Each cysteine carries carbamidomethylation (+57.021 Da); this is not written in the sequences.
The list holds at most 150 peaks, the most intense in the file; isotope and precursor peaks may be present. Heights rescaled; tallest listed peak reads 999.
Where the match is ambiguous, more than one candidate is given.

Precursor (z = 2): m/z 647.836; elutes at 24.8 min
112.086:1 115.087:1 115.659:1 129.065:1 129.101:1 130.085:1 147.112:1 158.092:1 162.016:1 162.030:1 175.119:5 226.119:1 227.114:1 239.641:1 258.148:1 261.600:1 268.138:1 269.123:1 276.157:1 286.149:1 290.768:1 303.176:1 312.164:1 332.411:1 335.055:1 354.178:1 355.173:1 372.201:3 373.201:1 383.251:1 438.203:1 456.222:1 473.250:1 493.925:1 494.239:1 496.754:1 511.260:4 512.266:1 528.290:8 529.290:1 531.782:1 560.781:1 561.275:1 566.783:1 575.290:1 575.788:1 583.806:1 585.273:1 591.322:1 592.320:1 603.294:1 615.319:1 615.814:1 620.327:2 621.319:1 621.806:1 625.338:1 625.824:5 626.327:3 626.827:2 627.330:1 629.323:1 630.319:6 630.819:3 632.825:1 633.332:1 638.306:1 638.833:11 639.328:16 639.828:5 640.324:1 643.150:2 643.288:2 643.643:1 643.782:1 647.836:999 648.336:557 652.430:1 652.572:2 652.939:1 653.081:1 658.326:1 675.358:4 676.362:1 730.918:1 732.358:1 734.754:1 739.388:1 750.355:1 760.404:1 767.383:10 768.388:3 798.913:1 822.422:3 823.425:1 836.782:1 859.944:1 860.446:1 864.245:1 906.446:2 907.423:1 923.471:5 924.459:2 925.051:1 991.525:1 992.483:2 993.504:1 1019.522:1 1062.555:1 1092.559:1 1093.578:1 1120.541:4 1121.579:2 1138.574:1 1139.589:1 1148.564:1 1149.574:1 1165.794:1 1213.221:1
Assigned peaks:
ion	m/z
y1 +R	175.12
y2 +Q	303.18
y4 +PQ	528.29
y5 +F	675.36
y6 +F	822.42
y7 +T	923.47
y9++ +SR	583.81
b2 +GA	129.07
b4 +SR	372.20
b5 +T	473.25
b6 +F	620.33
b7 +F	767.38
b9 +PQ	992.48
b9++	496.75
b10 +Q	1120.54
b10++	560.78
y1-NH3	158.09
y2-NH3	286.15
y4-NH3	511.26
y5-NH3	658.33
y7-NH3	906.45
y8-NH3	1062.56
y8-NH3++	531.78
y9-NH3	1149.57
y9-NH3++	575.29
b4-NH3	355.17
b5-NH3	456.22
b6-NH3	603.29
b7-NH3	750.36
a6	592.32
a7	739.39
a10	1092.56
parent-H2O++	638.83
parent-NH3++	639.33
parent++	647.84
internal PQ	226.12
internal PQQ	354.18
immonium R-NH3	112.09
b4 iso1	373.20
y4-NH3 iso1	512.27
y4 iso1	529.29
y9-NH3++ iso1	575.79
parent-NH3++ iso1	639.83
parent++ iso1	648.34
y5 iso1	676.36
b7 iso1	768.39
y6 iso1	823.43
Best match: GASRTFFPQQR (99%)
Modified residues: none | Monoisotopic mass: 1293.6578 Da | Matched intensity: 96% | Backbone bonds with an ion: 7 of 10 | Neutral mass: 1293.657 Da

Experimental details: Conditions of this sample: run type: standard. Fragmentation type: HCD. The peptides are synthetic standards.